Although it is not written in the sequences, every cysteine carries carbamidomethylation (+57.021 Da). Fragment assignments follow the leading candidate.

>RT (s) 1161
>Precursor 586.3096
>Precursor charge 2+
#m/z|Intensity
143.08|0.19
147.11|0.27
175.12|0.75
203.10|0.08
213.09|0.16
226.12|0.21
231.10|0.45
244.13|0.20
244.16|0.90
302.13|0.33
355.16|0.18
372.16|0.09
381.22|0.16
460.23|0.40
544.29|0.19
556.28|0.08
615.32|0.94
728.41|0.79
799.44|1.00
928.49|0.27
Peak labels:
147.11  y1
244.16  y2
381.22  y3
544.29  y4
615.32  y5
728.41  y6
799.44  y7
928.49  y8
143.08  b2
244.13  b3
226.12  b3-H2O
355.16  b4-H2O
203.10  int. TE-CO
213.09  int. TE-H2O
231.10  int. TE
302.13  int. ATE
372.16  int. AYH
Ranked matches: {"AATEALAYHPK": "99%"}
Chemical formula: C53H82N14O16
Error: +1.1 ppm
Share of listed intensity explained: 84%
Bonds covered: 9 of 10
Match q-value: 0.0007
Measured neutral mass: 1170.605 Da
Residues the ladder does not order: none

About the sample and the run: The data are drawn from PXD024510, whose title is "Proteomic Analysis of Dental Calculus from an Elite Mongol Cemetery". Protein digestion was performed with trypsin. Instrument = Q Exactive.